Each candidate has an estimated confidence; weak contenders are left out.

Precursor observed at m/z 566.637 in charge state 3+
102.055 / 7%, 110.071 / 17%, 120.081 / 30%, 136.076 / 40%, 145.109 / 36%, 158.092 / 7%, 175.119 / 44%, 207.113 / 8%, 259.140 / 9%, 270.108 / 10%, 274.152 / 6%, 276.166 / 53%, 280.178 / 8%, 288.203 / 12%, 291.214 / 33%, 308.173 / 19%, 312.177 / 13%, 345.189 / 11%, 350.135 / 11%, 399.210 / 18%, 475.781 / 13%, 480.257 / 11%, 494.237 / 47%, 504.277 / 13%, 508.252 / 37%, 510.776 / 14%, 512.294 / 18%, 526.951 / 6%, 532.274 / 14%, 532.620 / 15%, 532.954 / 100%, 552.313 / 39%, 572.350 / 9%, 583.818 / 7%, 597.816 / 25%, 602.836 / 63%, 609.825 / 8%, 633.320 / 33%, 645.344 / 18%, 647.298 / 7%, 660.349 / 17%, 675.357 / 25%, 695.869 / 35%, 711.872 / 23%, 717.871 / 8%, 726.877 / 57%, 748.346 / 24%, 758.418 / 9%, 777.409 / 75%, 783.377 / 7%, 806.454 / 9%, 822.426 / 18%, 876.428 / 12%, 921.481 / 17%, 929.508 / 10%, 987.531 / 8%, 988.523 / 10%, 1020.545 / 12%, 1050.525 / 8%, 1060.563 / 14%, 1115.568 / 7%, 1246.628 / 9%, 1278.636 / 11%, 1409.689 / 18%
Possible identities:
- [iTRAQ4plex]-YADALK[iTRAQ4plex]DEIDRT 0.99
Modifications: an iTRAQ 4-plex tag on the N-terminus and an iTRAQ 4-plex tag on K6
Calculated monoisotopic mass: 1696.8875 Da
Share of listed intensity explained: 37%
Cleavages seen: 8 of 11
Protein: 1700080O16Rik protein (Magea14, Q9D9G4)
Residues: 273-284
Taxon: Mus musculus
Stretches of unproven order: A4-L5, I9-D10, R11-T12
Peaks accounted for: 102.055 (y1-H2O) | 136.076 (imm. Y) | 145.109 (intact tag) | 259.140 (y2-NH3) | 276.166 (y2) | 280.178 (a1) | 308.173 (b1) | 475.781 (b6++) | 494.237 (b3) | 504.277 (y4) | 510.776 (y7++) | 572.350 (internal-DALK[iTRAQ4plex]) | 597.816 (b8++) | 602.836 (y9++) | 633.320 (y5) | 660.349 (y10++) | 695.869 (y11++) | 711.872 (b10++) | 748.346 (y6) | 1020.545 (y7)

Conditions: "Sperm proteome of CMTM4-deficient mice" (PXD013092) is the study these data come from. The sample was prepared from Mus musculus. Experimental condition: material: sperm; itraq mix: Cmtm4 knockout and wild type. Peptides were produced with trypsin as the protease. MS/MS acquired on Q Exactive.